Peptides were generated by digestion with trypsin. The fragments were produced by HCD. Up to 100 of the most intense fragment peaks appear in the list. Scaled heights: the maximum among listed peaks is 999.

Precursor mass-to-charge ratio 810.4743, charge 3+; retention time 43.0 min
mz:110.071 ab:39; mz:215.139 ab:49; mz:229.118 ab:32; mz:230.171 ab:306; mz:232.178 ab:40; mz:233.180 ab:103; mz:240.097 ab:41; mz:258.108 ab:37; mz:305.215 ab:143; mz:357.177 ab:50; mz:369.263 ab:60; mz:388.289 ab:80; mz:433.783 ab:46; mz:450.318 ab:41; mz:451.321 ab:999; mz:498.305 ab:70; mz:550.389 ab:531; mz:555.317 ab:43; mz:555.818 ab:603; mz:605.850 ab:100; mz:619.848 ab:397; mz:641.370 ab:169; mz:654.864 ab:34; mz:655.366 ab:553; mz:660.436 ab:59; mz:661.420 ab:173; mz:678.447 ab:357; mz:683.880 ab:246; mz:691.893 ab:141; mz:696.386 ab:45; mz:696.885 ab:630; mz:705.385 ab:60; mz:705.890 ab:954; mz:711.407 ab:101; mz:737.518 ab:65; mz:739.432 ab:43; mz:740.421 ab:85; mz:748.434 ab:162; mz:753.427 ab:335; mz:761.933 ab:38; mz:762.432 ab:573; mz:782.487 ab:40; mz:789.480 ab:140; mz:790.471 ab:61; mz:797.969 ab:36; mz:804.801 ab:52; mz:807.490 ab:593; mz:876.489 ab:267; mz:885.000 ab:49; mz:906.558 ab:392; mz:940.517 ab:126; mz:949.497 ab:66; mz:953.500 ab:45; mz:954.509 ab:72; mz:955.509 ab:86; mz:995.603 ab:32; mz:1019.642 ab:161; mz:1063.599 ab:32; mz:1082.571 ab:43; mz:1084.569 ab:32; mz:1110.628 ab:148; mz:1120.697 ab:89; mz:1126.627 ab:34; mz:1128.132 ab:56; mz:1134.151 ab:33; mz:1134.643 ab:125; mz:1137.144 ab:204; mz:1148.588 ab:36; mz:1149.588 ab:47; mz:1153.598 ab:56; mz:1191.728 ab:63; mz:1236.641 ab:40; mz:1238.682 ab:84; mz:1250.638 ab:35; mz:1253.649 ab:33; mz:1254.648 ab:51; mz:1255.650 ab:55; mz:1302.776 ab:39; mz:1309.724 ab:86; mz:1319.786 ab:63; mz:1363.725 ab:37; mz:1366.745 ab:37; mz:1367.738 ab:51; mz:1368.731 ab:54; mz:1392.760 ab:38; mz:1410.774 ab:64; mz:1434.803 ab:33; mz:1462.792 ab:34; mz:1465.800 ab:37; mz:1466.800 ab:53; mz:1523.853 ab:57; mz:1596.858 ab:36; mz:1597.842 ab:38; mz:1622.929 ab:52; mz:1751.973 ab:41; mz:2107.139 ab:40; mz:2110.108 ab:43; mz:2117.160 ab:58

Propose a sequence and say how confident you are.
[TMTpro]-K[TMTpro]EEDQATLVEQVK[TMTpro]
Assignment confidence: 99%

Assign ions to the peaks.
451.321 = y1, 705.890 = b7 2+, 696.885 = b7-H2O 2+, 555.818 = b4 2+, 807.490 = y4, 762.432 = b8 2+, 655.366 = b6 2+, 550.389 = y2, 619.848 = b5 2+, 906.558 = y5, 678.447 = y3, 753.427 = b8-H2O 2+, 876.489 = b10 2+, 661.420 = y3-NH3, 1019.642 = y6, 1110.628 = b4, 305.215 = tag ion, 789.480 = y4-H2O, 940.517 = b11 2+, 1120.697 = y7, 1309.724 = b6, 1238.682 = b5, 498.305 = b3 2+, 737.518 = b1, 1410.774 = b7, 1319.786 = y9, 1191.728 = y8, 790.471 = y4-NH3, 369.263 = b1 2+, 660.436 = y3-H2O, 1523.853 = b8, 804.801 = parent-NH3 3+, 1622.929 = b9, 357.177 = int(VEQ), 215.139 = int(TL), 433.783 = b2 2+, 240.097 = int(EQ-H2O), 1751.973 = b10, 1392.760 = b7-H2O, 258.108 = int(EQ), 1434.803 = y10, 229.118 = int(VE), 995.603 = b3